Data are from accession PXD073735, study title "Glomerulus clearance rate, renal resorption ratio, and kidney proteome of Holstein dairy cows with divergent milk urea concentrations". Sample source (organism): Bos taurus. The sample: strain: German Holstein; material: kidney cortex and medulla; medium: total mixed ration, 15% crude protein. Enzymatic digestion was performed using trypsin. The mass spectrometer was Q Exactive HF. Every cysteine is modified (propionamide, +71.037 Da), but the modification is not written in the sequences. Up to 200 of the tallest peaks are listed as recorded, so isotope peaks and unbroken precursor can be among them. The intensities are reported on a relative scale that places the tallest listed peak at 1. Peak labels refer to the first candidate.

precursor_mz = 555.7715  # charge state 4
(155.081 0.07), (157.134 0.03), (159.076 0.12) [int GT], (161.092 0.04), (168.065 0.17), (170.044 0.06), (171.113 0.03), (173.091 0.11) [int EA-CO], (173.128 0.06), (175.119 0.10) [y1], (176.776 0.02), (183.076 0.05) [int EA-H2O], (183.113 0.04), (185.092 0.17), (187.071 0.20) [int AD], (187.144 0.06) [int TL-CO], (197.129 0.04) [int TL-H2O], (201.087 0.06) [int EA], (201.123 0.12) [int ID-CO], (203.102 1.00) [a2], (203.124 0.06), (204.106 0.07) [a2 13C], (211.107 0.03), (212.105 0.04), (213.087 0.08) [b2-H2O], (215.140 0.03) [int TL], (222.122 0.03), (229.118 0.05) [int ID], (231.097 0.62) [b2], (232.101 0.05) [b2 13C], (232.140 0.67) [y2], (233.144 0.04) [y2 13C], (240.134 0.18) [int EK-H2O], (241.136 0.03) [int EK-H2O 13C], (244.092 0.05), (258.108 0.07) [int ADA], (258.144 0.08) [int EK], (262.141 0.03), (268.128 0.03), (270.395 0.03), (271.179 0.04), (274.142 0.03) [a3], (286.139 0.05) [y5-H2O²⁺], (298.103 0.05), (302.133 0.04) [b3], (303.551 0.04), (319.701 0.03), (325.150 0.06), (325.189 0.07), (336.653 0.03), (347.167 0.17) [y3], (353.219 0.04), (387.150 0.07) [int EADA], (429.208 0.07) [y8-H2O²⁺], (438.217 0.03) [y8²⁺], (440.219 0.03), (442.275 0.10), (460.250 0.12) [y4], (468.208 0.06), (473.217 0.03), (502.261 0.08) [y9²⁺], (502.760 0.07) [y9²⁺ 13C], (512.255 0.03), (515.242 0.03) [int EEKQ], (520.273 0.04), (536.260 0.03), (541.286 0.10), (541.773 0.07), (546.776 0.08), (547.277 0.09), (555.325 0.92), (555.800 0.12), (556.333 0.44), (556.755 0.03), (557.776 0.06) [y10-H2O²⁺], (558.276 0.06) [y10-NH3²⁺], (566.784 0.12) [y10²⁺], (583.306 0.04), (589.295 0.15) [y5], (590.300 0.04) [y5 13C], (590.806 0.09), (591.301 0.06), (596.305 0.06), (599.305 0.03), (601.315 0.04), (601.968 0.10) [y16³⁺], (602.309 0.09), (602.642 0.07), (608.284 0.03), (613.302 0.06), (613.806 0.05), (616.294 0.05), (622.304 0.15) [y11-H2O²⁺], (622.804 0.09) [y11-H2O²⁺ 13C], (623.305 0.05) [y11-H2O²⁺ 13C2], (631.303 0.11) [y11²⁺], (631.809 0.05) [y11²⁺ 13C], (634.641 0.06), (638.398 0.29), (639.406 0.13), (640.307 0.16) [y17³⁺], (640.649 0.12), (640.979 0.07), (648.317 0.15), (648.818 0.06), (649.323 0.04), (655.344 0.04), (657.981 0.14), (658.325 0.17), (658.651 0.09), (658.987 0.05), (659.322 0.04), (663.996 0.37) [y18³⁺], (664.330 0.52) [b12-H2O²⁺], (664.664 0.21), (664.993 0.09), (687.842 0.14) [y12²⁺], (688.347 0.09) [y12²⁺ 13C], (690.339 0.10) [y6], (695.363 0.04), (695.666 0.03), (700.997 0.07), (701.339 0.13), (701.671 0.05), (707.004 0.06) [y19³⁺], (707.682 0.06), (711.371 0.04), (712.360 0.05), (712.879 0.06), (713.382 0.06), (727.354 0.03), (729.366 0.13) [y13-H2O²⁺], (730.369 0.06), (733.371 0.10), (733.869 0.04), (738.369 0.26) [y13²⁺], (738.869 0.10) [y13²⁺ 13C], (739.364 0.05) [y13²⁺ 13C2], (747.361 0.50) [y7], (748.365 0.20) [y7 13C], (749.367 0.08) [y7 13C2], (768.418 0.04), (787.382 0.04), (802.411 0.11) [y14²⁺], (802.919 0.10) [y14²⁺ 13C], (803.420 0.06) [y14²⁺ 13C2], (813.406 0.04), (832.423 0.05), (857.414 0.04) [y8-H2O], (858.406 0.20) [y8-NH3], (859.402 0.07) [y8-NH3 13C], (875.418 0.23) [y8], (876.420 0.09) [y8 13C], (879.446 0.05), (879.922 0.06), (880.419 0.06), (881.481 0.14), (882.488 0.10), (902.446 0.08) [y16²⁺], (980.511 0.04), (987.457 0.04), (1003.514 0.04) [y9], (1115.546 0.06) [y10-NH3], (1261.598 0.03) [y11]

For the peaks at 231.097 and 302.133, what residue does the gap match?
The spacing comes out at 71.036. That corresponds to alanine (A), residue mass 71.037.

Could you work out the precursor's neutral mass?
Multiplying (m/z − 1.00728) by 4 gives a neutral mass of 2219.057 Da.

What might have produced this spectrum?
TEADAEKTLEEKQGTEIDGR - 99%

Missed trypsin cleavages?
2 missed, following K7 and K12.

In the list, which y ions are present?
y1, y2, y3, y4, y5, y6, y7, y8, y9, y10, y11, y12, y13, y14, y16, y17, y18 and y19.

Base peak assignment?
For m/z 203.102, the assignment is a2: the first 2 residues (TE), charge 1+, minus CO.